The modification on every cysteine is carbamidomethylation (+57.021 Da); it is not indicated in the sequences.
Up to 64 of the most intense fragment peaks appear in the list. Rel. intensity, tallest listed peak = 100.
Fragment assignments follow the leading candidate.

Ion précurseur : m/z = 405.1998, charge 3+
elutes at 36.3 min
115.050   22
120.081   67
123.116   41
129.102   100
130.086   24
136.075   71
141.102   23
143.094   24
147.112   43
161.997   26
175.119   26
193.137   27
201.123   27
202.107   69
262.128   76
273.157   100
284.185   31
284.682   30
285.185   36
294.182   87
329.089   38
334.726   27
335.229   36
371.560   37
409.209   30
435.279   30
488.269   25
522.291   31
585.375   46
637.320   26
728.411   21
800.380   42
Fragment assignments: y1-H2O at 129.10, y2 at 294.18, Imm-Y at 136.08, Imm-F at 120.08, y1 at 147.11, y6 at 800.38, y4 at 522.29, y3 at 409.21, y5 at 637.32, y1-NH3 at 130.09
Proposed peptides:
1. NGK[GG]YDLDFK	99%
Chemical formula: C54H80N14O18 | Error: +0.1 ppm | Share of listed intensity explained: 39% | From protein: Beta-enolase (Eno3, P21550) | Organism: Mus musculus | Precursor neutral mass: 1212.578 Da

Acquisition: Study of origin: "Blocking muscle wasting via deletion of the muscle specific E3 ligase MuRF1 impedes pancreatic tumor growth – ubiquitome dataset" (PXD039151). Biological source: Mus musculus. The proteins had been digested by trypsin. Precursors were fragmented using HCD; instrument: Orbitrap Fusion Lumos.